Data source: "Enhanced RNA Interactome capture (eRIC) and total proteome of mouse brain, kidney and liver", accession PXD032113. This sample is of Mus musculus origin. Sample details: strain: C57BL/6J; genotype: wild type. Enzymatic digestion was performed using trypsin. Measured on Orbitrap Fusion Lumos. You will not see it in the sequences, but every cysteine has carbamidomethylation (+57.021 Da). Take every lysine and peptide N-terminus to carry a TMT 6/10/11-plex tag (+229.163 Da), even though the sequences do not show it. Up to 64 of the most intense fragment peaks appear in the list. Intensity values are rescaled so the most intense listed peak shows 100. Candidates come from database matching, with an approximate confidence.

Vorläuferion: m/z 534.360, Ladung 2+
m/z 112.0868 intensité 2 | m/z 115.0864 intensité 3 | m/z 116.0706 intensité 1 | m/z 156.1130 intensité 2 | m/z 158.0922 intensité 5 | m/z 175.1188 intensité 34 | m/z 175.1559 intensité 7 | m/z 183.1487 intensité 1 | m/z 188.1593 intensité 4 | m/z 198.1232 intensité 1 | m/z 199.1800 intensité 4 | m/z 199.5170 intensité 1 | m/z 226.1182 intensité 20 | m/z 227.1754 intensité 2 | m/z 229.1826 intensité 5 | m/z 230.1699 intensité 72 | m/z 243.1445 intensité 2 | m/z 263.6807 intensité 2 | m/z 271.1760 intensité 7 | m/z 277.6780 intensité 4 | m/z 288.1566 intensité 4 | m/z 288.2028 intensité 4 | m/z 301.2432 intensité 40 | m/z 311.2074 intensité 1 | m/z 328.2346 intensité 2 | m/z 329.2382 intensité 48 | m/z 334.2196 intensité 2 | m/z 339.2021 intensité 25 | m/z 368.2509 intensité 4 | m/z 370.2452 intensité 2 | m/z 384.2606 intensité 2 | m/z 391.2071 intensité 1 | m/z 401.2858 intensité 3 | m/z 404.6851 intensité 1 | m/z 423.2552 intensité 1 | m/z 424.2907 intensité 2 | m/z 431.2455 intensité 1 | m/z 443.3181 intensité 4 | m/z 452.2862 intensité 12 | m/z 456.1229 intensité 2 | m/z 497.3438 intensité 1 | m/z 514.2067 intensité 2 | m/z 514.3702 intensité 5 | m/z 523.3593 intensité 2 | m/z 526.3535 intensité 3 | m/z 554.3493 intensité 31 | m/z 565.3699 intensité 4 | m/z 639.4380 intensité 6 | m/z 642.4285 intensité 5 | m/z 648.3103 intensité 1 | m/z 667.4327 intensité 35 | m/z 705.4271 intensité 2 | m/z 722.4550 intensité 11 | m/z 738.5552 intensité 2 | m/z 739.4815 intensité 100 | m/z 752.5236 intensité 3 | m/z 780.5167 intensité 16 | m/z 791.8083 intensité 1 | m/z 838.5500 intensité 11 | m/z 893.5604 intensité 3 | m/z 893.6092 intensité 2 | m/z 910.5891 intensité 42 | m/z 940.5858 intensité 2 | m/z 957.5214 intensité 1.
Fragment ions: y1 = 175.1188; y2 = 288.2028; y3 = 401.2858; y4 = 514.3702; y5 = 642.4285; y6 = 739.4815; y6^2+ = 370.2452; b1 = 329.2382; b3 = 554.3493; b4 = 667.4327; b5 = 780.5167; b6 = 893.6092; y1-NH3 = 158.0922; y2-NH3 = 271.1760; y3-NH3 = 384.2606; y4-NH3 = 497.3438; y6-NH3 = 722.4550; a1 = 301.2432; a3 = 526.3535; a4 = 639.4380; a5 = 752.5236; PQ-CO internal = 198.1232; LI-CO internal = 199.1800; PQ internal = 226.1182; LI internal = 227.1754; PQL internal = 339.2021; PQLI internal = 452.2862; PQLIL internal = 565.3699; imm(R-NH3) = 112.0868; whole tag = 230.1699
Suggested sequence: VPQLILR
Estimated probability: 99%
PTMs: only the fixed ones; Molecular formula: C47[13C]4H91N12[15N]O11; Monoisotopic mass: 1066.7066 Da; Explained intensity: 80%; Cleavages seen: 6 of 6; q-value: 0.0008; Species: Mus musculus; Stretches of unproven order: none